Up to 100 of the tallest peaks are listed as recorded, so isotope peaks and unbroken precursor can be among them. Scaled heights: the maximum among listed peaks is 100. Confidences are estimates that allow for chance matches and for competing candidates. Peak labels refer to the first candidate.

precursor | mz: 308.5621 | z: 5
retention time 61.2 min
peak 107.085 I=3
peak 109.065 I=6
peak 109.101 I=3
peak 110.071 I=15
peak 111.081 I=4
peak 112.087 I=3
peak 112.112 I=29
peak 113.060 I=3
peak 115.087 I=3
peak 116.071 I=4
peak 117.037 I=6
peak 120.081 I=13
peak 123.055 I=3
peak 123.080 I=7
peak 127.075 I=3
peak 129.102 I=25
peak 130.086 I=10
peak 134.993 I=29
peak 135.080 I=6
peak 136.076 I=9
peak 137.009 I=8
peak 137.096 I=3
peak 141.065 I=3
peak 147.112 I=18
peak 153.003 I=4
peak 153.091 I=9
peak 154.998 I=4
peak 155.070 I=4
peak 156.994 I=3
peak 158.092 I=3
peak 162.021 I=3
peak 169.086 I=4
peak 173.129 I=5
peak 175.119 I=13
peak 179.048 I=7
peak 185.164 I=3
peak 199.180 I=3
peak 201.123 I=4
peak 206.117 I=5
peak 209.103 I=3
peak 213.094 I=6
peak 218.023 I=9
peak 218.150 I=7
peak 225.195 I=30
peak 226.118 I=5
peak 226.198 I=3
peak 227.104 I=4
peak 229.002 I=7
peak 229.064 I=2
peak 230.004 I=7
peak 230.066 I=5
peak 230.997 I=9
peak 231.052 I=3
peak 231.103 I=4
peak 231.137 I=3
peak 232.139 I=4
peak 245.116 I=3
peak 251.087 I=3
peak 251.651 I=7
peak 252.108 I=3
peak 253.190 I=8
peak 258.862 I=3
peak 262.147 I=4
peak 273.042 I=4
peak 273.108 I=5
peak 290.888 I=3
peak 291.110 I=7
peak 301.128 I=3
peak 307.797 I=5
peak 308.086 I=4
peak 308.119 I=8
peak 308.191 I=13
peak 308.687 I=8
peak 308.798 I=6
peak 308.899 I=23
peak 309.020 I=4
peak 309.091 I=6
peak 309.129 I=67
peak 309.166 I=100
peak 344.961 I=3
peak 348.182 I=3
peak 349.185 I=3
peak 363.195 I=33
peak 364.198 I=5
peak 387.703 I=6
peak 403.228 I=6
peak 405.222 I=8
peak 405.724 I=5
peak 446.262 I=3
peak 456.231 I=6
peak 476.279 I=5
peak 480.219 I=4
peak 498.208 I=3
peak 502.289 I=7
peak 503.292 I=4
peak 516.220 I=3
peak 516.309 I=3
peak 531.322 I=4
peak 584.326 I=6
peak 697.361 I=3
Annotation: 175.119 -> y1 +R, 232.139 -> y2 +G, 456.231 -> y4 +SH, 584.326 -> y5 +K, 405.222 -> y7++ +PQ, 158.092 -> y1-NH3, 348.182 -> y6-NH3++, 110.071 -> Imm-H, 112.087 -> Imm-R-NH3, 136.076 -> Imm-Y, 405.724 -> y7++ M+1
Candidate: TAHYGSLPQKSHGR
Probability correct: 90%
Modified residues: none | Calculated mass: 1537.7750 Da | Error: -0.6 ppm | Cleavages seen: 5 of 13 | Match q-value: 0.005 | Neutral mass: 1537.774 Da | Order not shown by the fragments: T1-L7, P8-Q9, S11-H12

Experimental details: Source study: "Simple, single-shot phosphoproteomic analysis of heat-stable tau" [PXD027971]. Species in the dataset: Macaca mulatta and Rattus norvegicus. Conditions of this sample: material: dorsolateral prefrontal cortex; time: 25.3 years of age; age group: aged; extract: heat-stable fraction, total lysate (unenriched). The digesting enzyme was trypsin. For these measurements the instrument was Q Exactive.